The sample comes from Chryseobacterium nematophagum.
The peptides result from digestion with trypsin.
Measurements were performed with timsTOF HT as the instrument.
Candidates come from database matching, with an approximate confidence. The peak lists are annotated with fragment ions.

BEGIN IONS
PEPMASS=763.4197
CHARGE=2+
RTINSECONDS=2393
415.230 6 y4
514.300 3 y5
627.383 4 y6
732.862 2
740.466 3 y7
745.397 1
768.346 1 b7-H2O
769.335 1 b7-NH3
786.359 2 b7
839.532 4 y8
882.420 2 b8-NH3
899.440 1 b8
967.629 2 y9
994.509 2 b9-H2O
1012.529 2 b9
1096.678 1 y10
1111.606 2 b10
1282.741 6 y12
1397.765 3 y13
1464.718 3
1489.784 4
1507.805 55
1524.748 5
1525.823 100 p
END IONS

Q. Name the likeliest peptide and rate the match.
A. QDGEEKVIIVGPNK
Estimated probability: 99%

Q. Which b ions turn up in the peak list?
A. b7, b8, b9 and b10.

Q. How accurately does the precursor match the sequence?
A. The calculated m/z is 763.4147, so the error is +6.6 ppm.